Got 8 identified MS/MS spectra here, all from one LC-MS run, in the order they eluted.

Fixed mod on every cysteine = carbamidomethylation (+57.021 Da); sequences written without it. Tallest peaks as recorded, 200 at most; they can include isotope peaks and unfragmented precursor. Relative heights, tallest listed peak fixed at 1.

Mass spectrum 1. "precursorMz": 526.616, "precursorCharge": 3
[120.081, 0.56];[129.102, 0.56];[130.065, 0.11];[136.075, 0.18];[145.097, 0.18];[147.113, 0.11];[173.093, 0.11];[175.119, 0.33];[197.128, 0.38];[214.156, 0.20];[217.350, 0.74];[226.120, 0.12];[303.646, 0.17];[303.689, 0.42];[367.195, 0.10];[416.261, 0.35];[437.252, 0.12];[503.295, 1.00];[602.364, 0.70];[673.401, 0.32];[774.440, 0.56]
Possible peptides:
1. QIAAAM(+15.99)TTTAVSGLAR, probability 90%
Modifications: oxidation on M6 | Share of listed intensity explained: 54% | Taxon: Streptococcus mutans
Labelled peaks:
y5 503.295
y6 602.364
y8 774.440
y4 416.261
y1 175.119
y7 673.401
a2 214.156
int TA-CO 145.097
b5-H2O 437.252
int TA 173.093
b4-NH3 367.195

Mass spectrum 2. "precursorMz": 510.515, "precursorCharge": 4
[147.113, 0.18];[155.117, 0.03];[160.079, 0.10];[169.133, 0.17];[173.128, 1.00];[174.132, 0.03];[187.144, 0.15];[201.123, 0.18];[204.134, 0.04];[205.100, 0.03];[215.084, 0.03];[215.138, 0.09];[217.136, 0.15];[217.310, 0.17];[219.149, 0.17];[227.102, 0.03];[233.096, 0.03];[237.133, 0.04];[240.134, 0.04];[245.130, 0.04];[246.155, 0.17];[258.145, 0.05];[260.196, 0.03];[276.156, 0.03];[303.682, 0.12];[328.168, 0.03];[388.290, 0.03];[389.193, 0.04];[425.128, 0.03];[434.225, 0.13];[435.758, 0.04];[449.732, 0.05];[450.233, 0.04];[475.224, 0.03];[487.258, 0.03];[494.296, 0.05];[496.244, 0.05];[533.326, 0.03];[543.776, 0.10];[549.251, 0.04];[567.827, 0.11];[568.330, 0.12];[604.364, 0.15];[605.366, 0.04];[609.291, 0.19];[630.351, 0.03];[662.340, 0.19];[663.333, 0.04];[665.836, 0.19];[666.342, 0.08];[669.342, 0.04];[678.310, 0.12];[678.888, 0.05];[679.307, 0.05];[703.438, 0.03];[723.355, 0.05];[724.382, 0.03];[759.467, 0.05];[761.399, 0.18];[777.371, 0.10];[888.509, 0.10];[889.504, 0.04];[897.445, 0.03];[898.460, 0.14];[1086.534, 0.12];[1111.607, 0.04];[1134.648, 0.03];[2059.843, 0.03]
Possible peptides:
1. MTIEEDSVFVEKQDKLK, probability 90%
Modifications: none | Share of listed intensity explained: 14% | Taxon: Streptococcus mutans
Labelled peaks:
y1 147.113
y9²⁺+i 568.330
y9²⁺ 567.827
y7 888.509
y8²⁺ 494.296
y6 759.467
y7-H2O²⁺ 435.758
y9 1134.648
b4 475.224
y3 388.290
a2 205.100
y2 260.196
b3-H2O 328.168
b2-H2O 215.084
b2 233.096

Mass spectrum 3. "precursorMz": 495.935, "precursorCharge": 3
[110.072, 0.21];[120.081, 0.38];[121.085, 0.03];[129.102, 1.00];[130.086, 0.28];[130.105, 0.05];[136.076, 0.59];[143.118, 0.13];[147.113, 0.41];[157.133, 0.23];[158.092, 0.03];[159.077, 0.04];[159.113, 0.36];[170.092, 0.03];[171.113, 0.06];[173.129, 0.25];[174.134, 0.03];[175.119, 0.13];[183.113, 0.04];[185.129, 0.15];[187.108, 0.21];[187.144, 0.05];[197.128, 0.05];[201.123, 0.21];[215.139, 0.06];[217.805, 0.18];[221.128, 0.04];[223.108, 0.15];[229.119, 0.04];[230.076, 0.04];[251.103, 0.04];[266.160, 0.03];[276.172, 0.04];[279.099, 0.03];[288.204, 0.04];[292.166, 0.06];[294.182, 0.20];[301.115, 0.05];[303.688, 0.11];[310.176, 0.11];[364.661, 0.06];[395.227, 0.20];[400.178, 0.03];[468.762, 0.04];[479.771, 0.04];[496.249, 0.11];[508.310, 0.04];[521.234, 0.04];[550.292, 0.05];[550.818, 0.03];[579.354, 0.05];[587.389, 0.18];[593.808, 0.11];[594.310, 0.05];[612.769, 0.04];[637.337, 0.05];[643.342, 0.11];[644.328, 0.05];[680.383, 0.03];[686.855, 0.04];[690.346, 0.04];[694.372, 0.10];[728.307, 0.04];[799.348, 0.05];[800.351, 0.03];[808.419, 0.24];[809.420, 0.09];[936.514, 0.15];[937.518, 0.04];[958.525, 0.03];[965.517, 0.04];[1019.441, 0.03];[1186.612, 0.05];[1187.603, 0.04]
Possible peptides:
1. ISVSYKNDAITFK, probability 99%
Modifications: none | Share of listed intensity explained: 75% | Taxon: Streptococcus mutans
Labelled peaks:
y1-H2O 129.102
Y immonium 136.076
y1 147.113
F immonium 120.081
int SV-CO 159.113
y1-NH3 130.086
a2 173.129
y7 808.419
int AI-CO 157.133
b2 201.123
int SV 187.108
y2 294.182
y3 395.227
int SY-CO 223.108
y8 936.514
int AI 185.129
y10²⁺ 593.808
y11²⁺ 643.342
y6 694.372
y7+i 809.420
int IT 215.139
int YK 292.166
int IT-CO 187.144
y10²⁺+i 594.310
b5 550.292
y10 1186.612
int IT-H2O 197.128
y5 579.354
int NDA 301.115
y1-H2O+i 130.105
y12²⁺ 686.855
y8²⁺ 468.762
y2-H2O 276.172
y8+i 937.518
int ND 230.076
int SY 251.103
y4 508.310
b2-H2O 183.113
int YKND 521.234
F immonium+i 121.085
a2+i 174.134

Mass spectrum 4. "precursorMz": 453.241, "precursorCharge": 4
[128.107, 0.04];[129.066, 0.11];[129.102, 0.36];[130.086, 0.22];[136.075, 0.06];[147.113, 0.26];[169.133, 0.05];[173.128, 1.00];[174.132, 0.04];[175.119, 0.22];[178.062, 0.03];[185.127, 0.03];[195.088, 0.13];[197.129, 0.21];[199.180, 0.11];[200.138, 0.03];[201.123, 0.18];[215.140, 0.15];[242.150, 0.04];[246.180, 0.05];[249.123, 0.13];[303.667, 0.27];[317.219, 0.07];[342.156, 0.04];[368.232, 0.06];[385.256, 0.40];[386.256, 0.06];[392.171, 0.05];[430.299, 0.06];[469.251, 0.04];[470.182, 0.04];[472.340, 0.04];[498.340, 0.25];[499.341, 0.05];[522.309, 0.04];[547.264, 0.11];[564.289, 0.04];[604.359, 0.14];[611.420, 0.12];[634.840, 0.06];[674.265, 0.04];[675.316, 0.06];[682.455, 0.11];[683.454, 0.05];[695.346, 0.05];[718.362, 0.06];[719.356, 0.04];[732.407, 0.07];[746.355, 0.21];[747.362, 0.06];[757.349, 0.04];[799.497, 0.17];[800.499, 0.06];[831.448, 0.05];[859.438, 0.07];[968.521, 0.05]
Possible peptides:
1. SIFGHSMGGHGALQIGLK, probability 90%
Modifications: none | Share of listed intensity explained: 39% | Taxon: Streptococcus mutans
Labelled peaks:
a2 173.128
y1-H2O 129.102
y1 147.113
y1-NH3 130.086
b2 201.123
y8 799.497
y3 317.219
y4 430.299
y13²⁺ 634.840
y8+i 800.499
int GAL 242.150
y14³⁺ 469.251
a2+i 174.132
int FGH 342.156
Another precursor seems to contribute: NREFQAILPIR, 3+, precursor 452.93. Ions: y1 175.119, y3 385.256, y4 498.340, b4 547.264, y5 611.420, b5 675.316, y6 682.455, b6 746.355, b7 859.438

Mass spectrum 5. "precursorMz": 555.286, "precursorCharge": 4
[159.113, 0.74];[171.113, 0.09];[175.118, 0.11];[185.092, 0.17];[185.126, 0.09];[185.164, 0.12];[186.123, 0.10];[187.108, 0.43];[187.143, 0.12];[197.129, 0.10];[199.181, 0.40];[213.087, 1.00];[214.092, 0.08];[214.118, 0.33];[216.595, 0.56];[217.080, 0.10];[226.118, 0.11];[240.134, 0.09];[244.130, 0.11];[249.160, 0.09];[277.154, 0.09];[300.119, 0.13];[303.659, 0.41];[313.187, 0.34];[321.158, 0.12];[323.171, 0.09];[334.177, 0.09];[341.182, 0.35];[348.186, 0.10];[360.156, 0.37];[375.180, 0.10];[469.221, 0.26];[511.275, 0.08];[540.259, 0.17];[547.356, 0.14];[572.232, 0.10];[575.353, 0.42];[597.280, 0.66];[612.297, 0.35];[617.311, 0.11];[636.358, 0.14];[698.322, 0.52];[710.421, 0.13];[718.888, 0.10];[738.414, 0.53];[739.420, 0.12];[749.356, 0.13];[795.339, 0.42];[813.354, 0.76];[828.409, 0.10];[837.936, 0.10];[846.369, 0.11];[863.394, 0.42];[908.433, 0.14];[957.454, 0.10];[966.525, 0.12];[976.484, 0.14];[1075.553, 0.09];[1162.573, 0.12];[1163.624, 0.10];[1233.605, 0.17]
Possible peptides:
1. VSPDFPDKVASVINHTYSNK, probability 90%
Modifications: none | Share of listed intensity explained: 30% | Taxon: Streptococcus mutans
Labelled peaks:
a2 159.113
b2 187.108
y7 863.394
int PDF 360.156
y5 612.297
int PDK 341.182
y11 1233.605
y8 976.484
int SPD 300.119
y6 749.356
y10 1162.573
y2-NH3 244.130
y7-NH3 846.369
y11²⁺ 617.311
y3 348.186
y6²⁺ 375.180
int PDFPD 572.232
y15-NH3²⁺ 828.409
y9 1075.553
Another precursor seems to contribute: KLGYIYLDTGAMYR, 3+, precursor 555.29. Ions: y1 175.118, y3 469.221, y4 540.259, b5 575.353, y5 597.280, y6 698.322, b6 738.414, y7 813.354, b8 966.525

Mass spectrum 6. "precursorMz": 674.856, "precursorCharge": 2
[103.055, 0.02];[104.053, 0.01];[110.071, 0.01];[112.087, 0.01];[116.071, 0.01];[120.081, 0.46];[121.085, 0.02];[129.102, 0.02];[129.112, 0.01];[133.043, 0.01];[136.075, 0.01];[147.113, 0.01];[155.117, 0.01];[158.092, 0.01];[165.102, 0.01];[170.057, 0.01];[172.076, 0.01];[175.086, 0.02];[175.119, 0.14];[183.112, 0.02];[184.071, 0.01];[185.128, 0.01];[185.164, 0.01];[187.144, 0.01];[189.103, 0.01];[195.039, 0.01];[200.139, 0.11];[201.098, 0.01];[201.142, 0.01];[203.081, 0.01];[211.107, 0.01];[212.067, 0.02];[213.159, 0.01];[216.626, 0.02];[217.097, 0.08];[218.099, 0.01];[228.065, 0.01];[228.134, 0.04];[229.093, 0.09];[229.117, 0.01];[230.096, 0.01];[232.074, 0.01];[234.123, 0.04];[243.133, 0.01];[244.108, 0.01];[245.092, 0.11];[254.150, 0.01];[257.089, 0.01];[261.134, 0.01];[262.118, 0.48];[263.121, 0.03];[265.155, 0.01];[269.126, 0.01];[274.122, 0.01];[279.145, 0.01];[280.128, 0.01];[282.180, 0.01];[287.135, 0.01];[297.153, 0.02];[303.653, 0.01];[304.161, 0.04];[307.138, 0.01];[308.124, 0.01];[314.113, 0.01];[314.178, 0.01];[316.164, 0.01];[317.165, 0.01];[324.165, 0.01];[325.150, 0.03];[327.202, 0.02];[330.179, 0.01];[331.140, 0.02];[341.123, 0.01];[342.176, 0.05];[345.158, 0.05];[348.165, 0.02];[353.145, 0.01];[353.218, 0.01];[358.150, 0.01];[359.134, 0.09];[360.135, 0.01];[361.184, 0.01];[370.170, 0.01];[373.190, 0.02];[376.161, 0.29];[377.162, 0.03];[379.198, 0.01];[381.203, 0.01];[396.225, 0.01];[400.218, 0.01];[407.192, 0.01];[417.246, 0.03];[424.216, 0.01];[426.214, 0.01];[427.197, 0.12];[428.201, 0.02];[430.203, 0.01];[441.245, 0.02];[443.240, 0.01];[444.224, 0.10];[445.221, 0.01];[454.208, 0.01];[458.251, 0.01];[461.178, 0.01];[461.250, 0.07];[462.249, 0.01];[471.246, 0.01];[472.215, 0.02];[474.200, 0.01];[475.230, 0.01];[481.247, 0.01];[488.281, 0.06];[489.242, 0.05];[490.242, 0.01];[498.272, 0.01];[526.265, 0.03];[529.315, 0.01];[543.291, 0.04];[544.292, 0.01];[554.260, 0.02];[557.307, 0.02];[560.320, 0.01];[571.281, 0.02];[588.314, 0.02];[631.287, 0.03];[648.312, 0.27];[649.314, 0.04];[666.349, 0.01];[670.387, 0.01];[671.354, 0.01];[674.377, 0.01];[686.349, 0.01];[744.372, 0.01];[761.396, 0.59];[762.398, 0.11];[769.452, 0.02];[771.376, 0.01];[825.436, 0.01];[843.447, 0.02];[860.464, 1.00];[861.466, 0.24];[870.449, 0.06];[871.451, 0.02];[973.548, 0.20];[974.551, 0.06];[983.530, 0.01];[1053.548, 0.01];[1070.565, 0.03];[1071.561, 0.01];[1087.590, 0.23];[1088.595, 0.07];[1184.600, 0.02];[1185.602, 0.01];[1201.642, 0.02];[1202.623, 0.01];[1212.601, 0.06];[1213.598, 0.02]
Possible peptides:
1. FNNIVICAIER, probability 99%
Modifications: only the fixed ones | Share of listed intensity explained: 83% | Taxon: Streptococcus mutans
Labelled peaks:
y7 860.464
y6 761.396
b2 262.118
F immonium 120.081
b3 376.161
y5 648.312
y7+i 861.466
y9 1087.590
y8 973.548
y1 175.119
y6+i 762.398
b2-NH3 245.092
int NI-CO 200.139
int VICA 444.224
b3-NH3 359.134
int NN 229.093
a4 461.250
y9+i 1088.595
y4 488.281
y8+i 974.551
b4 489.242
int NNI 342.176
int ICA 345.158
int NI 228.134
y5+i 649.314
y2 304.161
a2 234.123
y3 417.246
y9-NH3 1070.565
b2+i 263.121
b3+i 377.162
y5-NH3 631.287
a3 348.165
b4-NH3 472.215
int NIV 327.202
y10 1201.642
b5-NH3 571.281
F immonium+i 121.085
b5 588.314
int VIC 373.190
y10-NH3 1184.600
int NNIV 441.245
y2-NH3 287.135
y3-NH3 400.218
y6-NH3 744.372
b3-H2O 358.150
int CA 232.074
int IV-CO 185.164
int IV 213.159
b2-H2O 244.108
int IC 274.122
y1-NH3 158.092
int CAIE 474.200
a4+i 462.249
a5 560.320
b3-NH3+i 360.135
int IE 243.133
R-NH3 immonium 112.087
y10-NH3+i 1185.602
b4+i 490.242
int NN+i 230.096
y9-NH3+i 1071.561
C(cam) immonium 133.043
int NI-CO+i 201.142
int NN-CO 201.098
int AI 185.128
y6²⁺ 381.203
R immonium 129.112

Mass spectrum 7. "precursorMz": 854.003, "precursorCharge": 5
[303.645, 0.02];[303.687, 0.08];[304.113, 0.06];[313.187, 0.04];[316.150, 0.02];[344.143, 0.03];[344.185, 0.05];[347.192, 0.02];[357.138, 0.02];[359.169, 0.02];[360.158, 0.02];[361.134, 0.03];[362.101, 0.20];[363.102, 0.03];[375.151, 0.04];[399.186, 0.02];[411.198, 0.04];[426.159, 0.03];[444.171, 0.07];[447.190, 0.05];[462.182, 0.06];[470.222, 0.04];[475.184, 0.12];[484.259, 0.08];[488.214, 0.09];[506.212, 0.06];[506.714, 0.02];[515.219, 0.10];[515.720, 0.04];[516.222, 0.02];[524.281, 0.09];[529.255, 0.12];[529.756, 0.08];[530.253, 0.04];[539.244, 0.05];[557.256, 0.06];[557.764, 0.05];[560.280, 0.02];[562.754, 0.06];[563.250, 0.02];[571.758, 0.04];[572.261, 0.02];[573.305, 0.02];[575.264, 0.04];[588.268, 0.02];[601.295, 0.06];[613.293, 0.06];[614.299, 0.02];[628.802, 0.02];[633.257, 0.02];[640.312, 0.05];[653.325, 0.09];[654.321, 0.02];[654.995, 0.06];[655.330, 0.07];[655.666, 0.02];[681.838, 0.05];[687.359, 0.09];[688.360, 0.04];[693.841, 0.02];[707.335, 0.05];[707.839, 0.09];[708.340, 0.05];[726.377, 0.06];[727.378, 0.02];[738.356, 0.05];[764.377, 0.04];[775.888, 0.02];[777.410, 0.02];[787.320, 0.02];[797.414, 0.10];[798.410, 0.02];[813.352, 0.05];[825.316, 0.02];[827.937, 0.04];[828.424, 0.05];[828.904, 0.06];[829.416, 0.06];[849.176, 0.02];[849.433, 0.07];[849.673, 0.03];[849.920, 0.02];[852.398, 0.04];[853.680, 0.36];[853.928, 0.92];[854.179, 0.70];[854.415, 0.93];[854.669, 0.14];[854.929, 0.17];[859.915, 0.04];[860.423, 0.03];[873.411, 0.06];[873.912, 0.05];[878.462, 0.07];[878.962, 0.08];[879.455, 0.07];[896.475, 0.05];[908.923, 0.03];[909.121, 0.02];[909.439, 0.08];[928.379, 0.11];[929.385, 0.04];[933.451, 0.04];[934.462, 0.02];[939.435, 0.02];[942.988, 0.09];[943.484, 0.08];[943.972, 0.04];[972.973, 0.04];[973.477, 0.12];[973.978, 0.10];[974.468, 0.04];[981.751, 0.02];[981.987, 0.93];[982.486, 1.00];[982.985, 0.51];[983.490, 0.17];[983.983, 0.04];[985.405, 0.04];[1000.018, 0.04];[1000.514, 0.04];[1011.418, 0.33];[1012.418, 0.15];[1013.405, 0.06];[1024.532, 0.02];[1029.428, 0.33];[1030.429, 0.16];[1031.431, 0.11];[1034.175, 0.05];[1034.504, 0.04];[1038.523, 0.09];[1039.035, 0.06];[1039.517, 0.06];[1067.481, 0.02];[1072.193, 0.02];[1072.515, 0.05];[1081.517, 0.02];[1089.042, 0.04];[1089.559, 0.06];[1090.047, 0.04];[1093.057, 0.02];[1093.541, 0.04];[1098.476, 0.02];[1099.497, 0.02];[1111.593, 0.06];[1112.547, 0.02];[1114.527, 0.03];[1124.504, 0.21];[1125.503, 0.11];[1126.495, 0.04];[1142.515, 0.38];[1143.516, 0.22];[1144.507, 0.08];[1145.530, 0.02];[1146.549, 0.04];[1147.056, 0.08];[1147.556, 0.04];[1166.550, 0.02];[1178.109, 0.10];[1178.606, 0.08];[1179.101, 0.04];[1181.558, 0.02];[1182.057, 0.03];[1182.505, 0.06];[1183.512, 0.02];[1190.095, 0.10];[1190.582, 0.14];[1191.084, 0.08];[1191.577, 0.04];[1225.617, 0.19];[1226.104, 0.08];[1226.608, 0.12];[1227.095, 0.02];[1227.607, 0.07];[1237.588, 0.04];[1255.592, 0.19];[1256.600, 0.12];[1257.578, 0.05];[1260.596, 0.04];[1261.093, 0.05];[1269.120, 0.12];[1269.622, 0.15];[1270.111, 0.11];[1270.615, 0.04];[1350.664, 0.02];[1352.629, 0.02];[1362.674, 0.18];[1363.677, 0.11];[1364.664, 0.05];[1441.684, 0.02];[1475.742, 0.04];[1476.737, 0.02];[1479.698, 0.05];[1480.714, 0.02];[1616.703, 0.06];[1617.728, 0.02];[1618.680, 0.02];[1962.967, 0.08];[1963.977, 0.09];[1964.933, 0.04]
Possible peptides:
1. SVSHIECDTIIMDDISASDTIPFNEIHNSQVALEHEAK, probability 99%
Modifications: only the fixed ones | Share of listed intensity explained: 54% | Taxon: Streptococcus mutans
Labelled peaks:
y17²⁺+i 982.486
y17²⁺ 981.987
y17²⁺+2i 982.985
b10 1142.515
b9-H2O 1011.418
b9 1029.428
b10+i 1143.516
b10-H2O 1124.504
int MDD 362.101
y11 1225.617
b11 1255.592
y12 1362.674
y17²⁺+3i 983.490
b9+i 1030.429
y23²⁺+i 1269.622
b9-H2O+i 1012.418
y23²⁺ 1269.120
b11+i 1256.600
int IMDD 475.184
y17-NH3²⁺ 973.477
b8 928.379
b10-H2O+i 1125.503
y12+i 1363.677
b9+2i 1031.431
y7 797.414
y21²⁺ 1190.095
y17-NH3²⁺+i 973.978
b9²⁺ 515.219
int PFNE 488.214
b5 524.281
b6 653.325
y18²⁺ 1038.523
y17+i 1963.977
y17 1962.967
y20²⁺+i 1147.056
y4 484.259
y8-H2O 878.462
y17³⁺+i 655.330
a11 1227.607
y17³⁺ 654.995
b14 1616.703
y10 1111.593
y6 726.377
b9-H2O²⁺ 506.212
int SDT 304.113
b10-H2O²⁺ 562.754
int PFNEI 601.295
y5 613.293
int PFNEIH 738.356
y23-NH3²⁺+i 1261.093
b7 813.352
y8 896.475
y12²⁺ 681.838
b9²⁺+i 515.720
b8+i 929.385
b4 411.198
y16²⁺ 933.451
int ASDT 375.151
y10-H2O 1093.541
y23-NH3²⁺ 1260.596
y15²⁺ 859.915
y20²⁺ 1146.549
y19²⁺ 1089.042
y17-H2O²⁺ 972.973
b11-H2O 1237.588
y13 1475.742
b10²⁺ 571.758
y20²⁺+2i 1147.556
int SASD 361.134
int DDI 344.143
b16²⁺ 908.923
y21-NH3²⁺+i 1182.057
int MDD+i 363.102
y15²⁺+i 860.423
int DIS 316.150
y9 1024.532
y13+i 1476.737
y6+i 727.378
int PFN 359.169
y3 347.192
b9²⁺+2i 516.222
y5+i 614.299
b10²⁺+i 572.261
b9-H2O²⁺+i 506.714
int IMD 360.158
y17³⁺+2i 655.666
y21-NH3²⁺ 1181.558

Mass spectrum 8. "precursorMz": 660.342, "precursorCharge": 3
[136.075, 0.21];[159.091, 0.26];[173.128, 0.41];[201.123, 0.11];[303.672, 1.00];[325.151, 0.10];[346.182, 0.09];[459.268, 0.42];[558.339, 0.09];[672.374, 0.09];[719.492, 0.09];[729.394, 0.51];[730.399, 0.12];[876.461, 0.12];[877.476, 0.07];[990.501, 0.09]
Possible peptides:
1. SLFDWVGLANFGNVLNGR, probability 90%
Modifications: none | Share of listed intensity explained: 61% | Taxon: Streptococcus mutans
Labelled peaks:
y7 729.394
y4 459.268
a2 173.128
W immonium 159.091
y8 876.461
y7+i 730.399
b2 201.123
y3 346.182
y6 672.374
y9 990.501
y5 558.339

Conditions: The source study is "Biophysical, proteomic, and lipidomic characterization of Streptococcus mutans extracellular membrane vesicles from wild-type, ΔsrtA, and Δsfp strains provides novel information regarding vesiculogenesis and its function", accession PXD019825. The biological source of the sample is Streptococcus mutans serotype C. Conditions of this sample: material: cytoplasmic membrane; medium: Terleckyj defined medium; genotype: wild type. Enzyme: trypsin. Recorded on Q Exactive HF.